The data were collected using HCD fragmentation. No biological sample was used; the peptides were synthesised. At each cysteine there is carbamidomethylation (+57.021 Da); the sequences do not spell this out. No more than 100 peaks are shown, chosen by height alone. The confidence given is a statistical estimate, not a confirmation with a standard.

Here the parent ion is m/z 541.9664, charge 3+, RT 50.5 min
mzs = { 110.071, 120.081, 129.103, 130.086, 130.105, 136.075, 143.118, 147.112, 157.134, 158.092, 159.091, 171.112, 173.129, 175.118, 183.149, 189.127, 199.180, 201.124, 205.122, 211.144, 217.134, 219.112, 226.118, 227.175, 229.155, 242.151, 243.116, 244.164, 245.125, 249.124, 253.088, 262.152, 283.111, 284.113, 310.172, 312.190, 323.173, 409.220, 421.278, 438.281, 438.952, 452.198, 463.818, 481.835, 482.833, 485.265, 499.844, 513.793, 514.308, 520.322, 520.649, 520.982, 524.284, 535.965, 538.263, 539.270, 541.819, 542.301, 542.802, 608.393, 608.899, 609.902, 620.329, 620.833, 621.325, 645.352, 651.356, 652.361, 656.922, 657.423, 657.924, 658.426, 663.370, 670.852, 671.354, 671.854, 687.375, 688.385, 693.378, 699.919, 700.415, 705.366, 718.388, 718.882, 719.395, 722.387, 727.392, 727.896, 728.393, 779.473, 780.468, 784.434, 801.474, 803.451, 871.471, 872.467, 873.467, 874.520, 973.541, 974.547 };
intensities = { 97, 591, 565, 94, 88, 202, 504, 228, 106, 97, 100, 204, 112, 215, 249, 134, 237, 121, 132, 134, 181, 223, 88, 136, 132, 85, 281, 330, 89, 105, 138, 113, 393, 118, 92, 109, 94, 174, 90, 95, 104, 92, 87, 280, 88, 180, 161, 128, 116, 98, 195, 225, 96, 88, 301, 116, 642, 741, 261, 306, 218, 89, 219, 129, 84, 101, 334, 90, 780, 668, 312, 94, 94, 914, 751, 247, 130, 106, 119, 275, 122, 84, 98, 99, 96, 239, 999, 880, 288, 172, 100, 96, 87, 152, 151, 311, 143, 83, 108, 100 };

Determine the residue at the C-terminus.
Arginine, symbol R.

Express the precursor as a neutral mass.
1622.877 Da, calculated as (m/z − 1.00728) × 3.

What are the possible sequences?
GLLTFRDVAIEFSR, very strong, 99%

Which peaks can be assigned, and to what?
mz,ion
175.118,y1
262.152,y2
409.220,y3
538.263,y4
651.356,y5
722.387,y6
620.329,y10(2+)
670.852,y11(2+)
727.392,y12(2+)
485.265,y12(3+)
171.112,b2
803.451,b7
973.541,b9
158.092,y1-17
245.125,y2-17
705.366,y6-17
718.388,y12-18(2+)
718.882,y12-17(2+)
514.308,b5-18
143.118,a2
535.965,prec-18(3+)
120.081,imm(F)
539.270,y4 13C
620.833,y10(2+) 13C
652.361,y5 13C
671.354,y11(2+) 13C
671.854,y11(2+) 13C2
727.896,y12(2+) 13C
728.393,y12(2+) 13C2
974.547,b9 13C